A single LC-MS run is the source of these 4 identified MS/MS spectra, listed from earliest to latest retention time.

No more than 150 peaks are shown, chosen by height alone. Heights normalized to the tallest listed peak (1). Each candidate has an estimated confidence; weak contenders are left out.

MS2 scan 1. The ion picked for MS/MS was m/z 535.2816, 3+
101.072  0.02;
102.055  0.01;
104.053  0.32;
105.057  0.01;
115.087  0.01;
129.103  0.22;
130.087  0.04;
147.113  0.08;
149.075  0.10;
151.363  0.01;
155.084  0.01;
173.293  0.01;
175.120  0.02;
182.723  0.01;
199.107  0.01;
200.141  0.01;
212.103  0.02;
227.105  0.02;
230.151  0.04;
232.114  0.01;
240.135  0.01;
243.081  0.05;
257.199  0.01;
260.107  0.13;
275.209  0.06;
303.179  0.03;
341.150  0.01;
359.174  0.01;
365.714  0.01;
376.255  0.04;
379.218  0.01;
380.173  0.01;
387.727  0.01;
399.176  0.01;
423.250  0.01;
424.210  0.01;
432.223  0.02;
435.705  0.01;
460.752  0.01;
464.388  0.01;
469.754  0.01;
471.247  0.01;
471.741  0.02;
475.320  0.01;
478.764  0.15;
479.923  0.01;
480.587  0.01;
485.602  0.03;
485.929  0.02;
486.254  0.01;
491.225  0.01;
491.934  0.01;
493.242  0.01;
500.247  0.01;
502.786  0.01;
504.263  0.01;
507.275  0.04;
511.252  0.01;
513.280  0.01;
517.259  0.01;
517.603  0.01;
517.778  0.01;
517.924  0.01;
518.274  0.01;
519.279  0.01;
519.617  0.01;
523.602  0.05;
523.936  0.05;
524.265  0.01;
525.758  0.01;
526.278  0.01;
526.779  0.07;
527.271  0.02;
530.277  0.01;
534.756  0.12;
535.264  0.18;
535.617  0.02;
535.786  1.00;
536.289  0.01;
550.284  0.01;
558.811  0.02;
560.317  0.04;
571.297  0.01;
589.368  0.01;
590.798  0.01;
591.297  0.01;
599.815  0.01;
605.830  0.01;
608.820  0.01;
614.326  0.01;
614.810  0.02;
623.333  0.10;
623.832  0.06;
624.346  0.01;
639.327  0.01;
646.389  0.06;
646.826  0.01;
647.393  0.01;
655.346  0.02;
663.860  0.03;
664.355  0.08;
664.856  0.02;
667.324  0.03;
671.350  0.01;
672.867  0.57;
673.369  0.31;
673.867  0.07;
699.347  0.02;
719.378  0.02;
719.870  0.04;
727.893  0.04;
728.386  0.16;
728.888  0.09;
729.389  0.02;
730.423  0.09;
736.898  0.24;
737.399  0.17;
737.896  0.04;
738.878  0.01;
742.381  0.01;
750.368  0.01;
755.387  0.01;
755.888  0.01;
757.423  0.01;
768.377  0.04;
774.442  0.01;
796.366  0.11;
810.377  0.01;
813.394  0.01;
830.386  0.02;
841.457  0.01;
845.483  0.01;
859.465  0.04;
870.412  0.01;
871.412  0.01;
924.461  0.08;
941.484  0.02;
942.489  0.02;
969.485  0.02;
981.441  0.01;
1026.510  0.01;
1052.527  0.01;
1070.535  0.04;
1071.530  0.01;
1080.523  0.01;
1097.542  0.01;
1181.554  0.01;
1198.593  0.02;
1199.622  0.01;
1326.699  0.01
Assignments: {"147.113": "y1", "275.209": "y2", "376.255": "y3", "475.320": "y4", "589.368": "y5", "646.389": "y6", "774.442": "y7", "387.727": "y7^2", "845.483": "y8", "423.250": "y8^2", "558.811": "y10^2", "623.333": "y11^2", "672.867": "y12^2", "736.898": "y13^2", "260.107": "b2", "359.174": "b3", "830.386": "b7", "129.103": "y1-H2O", "130.087": "y1-NH3", "257.199": "y2-H2O", "757.423": "y7-NH3", "379.218": "y7-NH3^2", "614.326": "y11-H2O^2", "663.860": "y12-H2O^2", "664.355": "y12-NH3^2", "727.893": "y13-H2O^2", "728.386": "y13-NH3^2", "243.081": "b2-NH3", "232.114": "a2", "230.151": "int. TK", "500.247": "int. VERD", "513.280": "int. QVER", "101.072": "Imm-Q", "102.055": "Imm-E", "104.053": "Imm-M", "105.057": "Imm-M M+1", "623.832": "y11^2 M+1", "647.393": "y6 M+1", "664.856": "y12-NH3^2 M+1", "673.369": "y12^2 M+1", "673.867": "y12^2 M+2", "728.888": "y13-NH3^2 M+1", "729.389": "y13-NH3^2 M+2", "737.399": "y13^2 M+1", "737.896": "y13^2 M+2"}
What it could be:
1. MQVERDAQGNVTKK | very strong, 99%
Theoretical neutral mass: 1602.8148 Da
Intensity explained: 50%
Protein match: Phosphate-binding protein (SAMN02745219_00412, A0A1M6BJ22)
Stretches of unproven order: R5-D6

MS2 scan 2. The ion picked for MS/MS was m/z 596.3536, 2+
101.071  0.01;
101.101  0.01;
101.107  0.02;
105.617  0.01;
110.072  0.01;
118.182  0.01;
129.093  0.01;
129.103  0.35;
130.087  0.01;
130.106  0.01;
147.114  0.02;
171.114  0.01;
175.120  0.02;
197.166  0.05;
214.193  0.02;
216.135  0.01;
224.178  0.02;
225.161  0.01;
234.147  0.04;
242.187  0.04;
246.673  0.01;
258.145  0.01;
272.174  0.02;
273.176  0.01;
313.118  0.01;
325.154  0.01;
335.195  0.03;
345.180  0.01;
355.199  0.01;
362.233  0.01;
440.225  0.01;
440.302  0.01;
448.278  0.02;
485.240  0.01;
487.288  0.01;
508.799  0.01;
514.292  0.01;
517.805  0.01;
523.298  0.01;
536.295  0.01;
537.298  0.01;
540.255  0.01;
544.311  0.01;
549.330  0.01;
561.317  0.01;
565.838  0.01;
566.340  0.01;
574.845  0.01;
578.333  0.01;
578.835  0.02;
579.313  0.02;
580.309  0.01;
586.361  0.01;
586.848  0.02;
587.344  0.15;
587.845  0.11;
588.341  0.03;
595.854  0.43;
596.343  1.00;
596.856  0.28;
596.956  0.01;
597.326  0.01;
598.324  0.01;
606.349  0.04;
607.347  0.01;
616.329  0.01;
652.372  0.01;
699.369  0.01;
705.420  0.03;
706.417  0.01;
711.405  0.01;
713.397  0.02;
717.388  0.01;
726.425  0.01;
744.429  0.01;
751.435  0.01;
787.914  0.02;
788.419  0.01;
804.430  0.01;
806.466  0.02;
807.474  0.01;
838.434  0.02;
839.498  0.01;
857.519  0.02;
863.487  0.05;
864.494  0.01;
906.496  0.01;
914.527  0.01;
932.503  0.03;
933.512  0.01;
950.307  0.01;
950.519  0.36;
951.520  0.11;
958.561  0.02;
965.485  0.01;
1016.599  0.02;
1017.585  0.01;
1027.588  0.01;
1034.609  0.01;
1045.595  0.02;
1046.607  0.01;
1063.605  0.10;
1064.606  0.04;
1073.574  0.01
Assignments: {"147.114": "y1", "234.147": "y2", "335.195": "y3", "448.278": "y4", "549.330": "y5", "606.349": "y6", "705.420": "y7", "806.466": "y8", "863.487": "y9", "950.519": "y10", "1063.605": "y11", "242.187": "b2", "487.288": "b5", "586.361": "b6", "744.429": "b8", "857.519": "b9", "958.561": "b10", "1045.595": "b11", "523.298": "b11^2", "129.103": "y1-H2O", "130.087": "y1-NH3", "216.135": "y2-H2O", "932.503": "y10-H2O", "224.178": "b2-H2O", "225.161": "b2-NH3", "726.425": "b8-H2O", "839.498": "b9-H2O", "1027.588": "b11-H2O", "514.292": "b11-H2O^2", "101.107": "a1", "214.193": "a2", "587.344": "prec-H2O^2", "258.145": "int. ISG", "345.180": "int. SGTV", "130.106": "y1-H2O M+1", "587.845": "prec-H2O^2 M+1", "588.341": "prec-H2O^2 M+2", "607.347": "y6 M+1", "706.417": "y7 M+1", "807.474": "y8 M+1", "864.494": "y9 M+1", "933.512": "y10-H2O M+1", "951.520": "y10 M+1", "1046.607": "b11 M+1", "1064.606": "y11 M+1"}
What it could be:
1. KISGTVGTLTSK | very strong, 99%
Theoretical neutral mass: 1190.6871 Da
Intensity explained: 45%
Protein match: S-layer homology domain-containing protein (SAMN02745219_01513, A0A1M6FQG8)
Stretches of unproven order: none

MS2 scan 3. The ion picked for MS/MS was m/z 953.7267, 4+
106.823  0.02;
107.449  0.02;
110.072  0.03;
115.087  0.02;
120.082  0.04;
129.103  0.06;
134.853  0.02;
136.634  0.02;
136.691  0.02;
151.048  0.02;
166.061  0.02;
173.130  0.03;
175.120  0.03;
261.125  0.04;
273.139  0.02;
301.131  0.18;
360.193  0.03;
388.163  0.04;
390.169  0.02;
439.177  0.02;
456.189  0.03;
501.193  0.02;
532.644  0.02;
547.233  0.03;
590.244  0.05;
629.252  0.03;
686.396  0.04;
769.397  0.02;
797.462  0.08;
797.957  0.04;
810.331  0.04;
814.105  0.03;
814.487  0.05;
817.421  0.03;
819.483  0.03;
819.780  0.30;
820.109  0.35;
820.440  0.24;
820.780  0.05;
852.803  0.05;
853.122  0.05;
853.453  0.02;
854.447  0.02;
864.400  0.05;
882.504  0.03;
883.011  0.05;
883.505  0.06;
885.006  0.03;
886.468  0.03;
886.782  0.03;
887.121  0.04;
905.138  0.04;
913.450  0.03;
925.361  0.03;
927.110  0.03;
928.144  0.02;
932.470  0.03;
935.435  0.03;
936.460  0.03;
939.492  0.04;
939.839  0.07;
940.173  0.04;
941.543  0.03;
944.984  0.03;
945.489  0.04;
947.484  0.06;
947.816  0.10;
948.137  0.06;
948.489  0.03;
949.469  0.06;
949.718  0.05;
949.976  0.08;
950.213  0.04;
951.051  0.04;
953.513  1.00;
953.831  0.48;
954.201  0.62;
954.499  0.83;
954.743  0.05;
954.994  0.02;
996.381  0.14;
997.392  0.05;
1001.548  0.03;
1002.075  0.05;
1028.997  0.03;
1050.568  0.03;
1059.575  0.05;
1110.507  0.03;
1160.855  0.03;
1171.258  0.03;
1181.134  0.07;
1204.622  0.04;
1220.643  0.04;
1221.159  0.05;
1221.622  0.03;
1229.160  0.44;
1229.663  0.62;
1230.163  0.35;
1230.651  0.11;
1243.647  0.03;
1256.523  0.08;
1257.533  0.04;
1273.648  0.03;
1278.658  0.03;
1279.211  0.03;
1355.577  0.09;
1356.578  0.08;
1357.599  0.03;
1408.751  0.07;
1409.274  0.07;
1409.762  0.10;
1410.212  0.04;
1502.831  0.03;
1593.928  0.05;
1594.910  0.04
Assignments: {"175.120": "y1", "686.396": "y6", "814.487": "y7", "1593.928": "y14", "797.462": "y14^2", "882.504": "y16^2", "951.051": "y17^2", "1001.548": "y18^2", "1229.160": "y22^2", "819.780": "y22^3", "852.803": "y23^3", "1408.751": "y25^2", "939.492": "y25^3", "1171.258": "y32^3", "301.131": "b2", "388.163": "b3", "590.244": "b5", "810.331": "b7", "925.361": "b8", "996.381": "b9", "547.233": "b10^2", "1256.523": "b11", "1355.577": "b12", "1050.568": "y19-NH3^2", "1220.643": "y22-NH3^2", "501.193": "b4-H2O", "629.252": "b6-H2O", "273.139": "a2", "949.469": "prec-NH3^4", "261.125": "int. PY", "360.193": "int. PYV", "456.189": "int. PGWD", "110.072": "Imm-H", "797.957": "y14^2 M+1", "820.109": "y22^3 M+1", "820.440": "y22^3 M+2", "820.780": "y22^3 M+3", "883.011": "y16^2 M+1", "883.505": "y16^2 M+2", "949.718": "prec-NH3^4 M+1", "949.976": "prec-NH3^4 M+2", "997.392": "b9 M+1", "1229.663": "y22^2 M+1", "1230.163": "y22^2 M+2", "1257.533": "b11 M+1", "1356.578": "b12 M+1"}
What it could be:
1. YHSMAGYDAPYVPGWDTHGLPIEQQAIKNLGLNR | strong, 90%
Theoretical neutral mass: 3810.8577 Da
Intensity explained: 45%
Stretches of unproven order: Y1-H2, M4-A5, G6-Y7, P13-D16, G19-L20, P21-I27, N29-N33

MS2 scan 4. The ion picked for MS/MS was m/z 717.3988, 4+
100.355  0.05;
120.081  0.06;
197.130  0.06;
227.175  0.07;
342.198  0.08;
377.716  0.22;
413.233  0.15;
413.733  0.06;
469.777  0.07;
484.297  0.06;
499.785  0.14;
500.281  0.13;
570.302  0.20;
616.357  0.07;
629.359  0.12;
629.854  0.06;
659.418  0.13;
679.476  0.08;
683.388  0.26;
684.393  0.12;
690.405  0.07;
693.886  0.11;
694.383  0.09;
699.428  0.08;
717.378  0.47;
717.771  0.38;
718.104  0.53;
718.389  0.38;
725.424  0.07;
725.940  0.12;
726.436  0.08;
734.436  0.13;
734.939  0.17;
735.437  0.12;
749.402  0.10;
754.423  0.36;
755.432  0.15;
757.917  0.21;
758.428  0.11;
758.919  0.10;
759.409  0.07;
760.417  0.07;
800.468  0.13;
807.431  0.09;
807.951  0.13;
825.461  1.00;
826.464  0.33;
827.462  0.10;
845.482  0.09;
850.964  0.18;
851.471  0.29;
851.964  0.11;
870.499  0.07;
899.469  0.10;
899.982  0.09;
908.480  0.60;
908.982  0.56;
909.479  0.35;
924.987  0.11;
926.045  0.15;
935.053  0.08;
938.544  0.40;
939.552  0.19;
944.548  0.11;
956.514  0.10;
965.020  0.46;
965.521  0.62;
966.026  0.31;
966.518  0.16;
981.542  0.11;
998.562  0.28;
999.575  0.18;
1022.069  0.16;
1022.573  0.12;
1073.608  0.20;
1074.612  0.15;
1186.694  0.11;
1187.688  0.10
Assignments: {"659.418": "y6", "845.482": "y8", "944.548": "y9", "1073.608": "y10", "1186.694": "y11", "629.359": "y12^2", "693.886": "y13^2", "757.917": "y14^2", "850.964": "y16^2", "908.480": "y17^2", "965.020": "y18^2", "570.302": "b5", "683.388": "b6", "342.198": "b6^2", "754.423": "b7", "377.716": "b7^2", "825.461": "b8", "413.233": "b8^2", "938.544": "b9", "469.777": "b9^2", "749.402": "y14-NH3^2", "899.469": "y17-H2O^2", "956.514": "y18-NH3^2", "120.081": "b2-NH3^2", "227.175": "int. IL", "413.733": "b8^2 M+1", "684.393": "b6 M+1", "694.383": "y13^2 M+1", "755.432": "b7 M+1", "826.464": "b8 M+1", "827.462": "b8 M+2", "851.471": "y16^2 M+1", "908.982": "y17^2 M+1", "909.479": "y17^2 M+2", "939.552": "b9 M+1", "965.521": "y18^2 M+1", "966.026": "y18^2 M+2", "1074.612": "y10 M+1", "1187.688": "y11 M+1"}
What it could be:
1. RVQGELAAILDSVQEAIEVADSRGVIK | very strong, 99%
Theoretical neutral mass: 2865.5560 Da
Intensity explained: 61%
Protein match: PAS domain S-box-containing protein (SAMN02745219_00425, A0A1M6BKA0)
Stretches of unproven order: R1-E5, S12-V13, A20-D21, S22-K27

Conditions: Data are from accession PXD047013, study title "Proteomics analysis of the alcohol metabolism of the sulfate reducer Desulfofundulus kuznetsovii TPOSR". organism=Desulfofundulus sp. TPOSR. Enzyme used for proteolysis: trypsin. Run on Orbitrap Exploris 480, fragmented with HCD.